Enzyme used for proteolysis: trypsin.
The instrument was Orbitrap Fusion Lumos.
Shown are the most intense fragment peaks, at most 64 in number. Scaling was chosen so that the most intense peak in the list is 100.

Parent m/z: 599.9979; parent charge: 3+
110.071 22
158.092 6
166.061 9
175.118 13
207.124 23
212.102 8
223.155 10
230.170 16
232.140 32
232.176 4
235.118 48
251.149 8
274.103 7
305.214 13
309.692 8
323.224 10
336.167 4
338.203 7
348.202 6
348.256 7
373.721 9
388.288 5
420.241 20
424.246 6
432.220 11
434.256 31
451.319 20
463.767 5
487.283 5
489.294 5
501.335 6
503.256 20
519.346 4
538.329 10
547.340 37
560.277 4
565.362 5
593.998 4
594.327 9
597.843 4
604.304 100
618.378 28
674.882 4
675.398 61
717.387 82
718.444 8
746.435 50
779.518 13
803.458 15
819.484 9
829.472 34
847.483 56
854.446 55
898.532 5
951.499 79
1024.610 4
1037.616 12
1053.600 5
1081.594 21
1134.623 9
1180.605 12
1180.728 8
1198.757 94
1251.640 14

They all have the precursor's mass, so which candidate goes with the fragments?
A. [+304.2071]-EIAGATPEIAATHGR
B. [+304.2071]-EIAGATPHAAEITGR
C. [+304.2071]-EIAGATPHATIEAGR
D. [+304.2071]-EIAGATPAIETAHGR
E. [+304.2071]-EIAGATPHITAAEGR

E ([+304.2071]-EIAGATPHITAAEGR). The number of matched b and y ions is 12 for A, 14 for B, 15 for C, 12 for D and 18 for E.

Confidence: firm
Identified fragments: 175.12 -> y1, 232.14 -> y2, 432.22 -> y4, 503.26 -> y5, 604.30 -> y6, 717.39 -> y7, 854.45 -> y8, 951.50 -> y9, 1180.61 -> y12, 1251.64 -> y13, 434.26 -> b1, 547.34 -> b2, 618.38 -> b3, 675.40 -> b4, 746.44 -> b5, 847.48 -> b6, 1081.59 -> b8, 597.84 -> b9^2+, 158.09 -> y1-17, 829.47 -> b6-18, 674.88 -> b11-18^2+, 519.35 -> a2, 718.44 -> a5, 819.48 -> a6, 1053.60 -> a8, 594.00 -> parent-18^3+, 594.33 -> parent-17^3+, 207.12 -> internal-PH-28, 223.16 -> internal-HI-28, 235.12 -> internal-PH, 251.15 -> internal-HI, 336.17 -> internal-TPH, 348.20 -> internal-PHI, 110.07 -> imm(H), 305.21 -> intact tag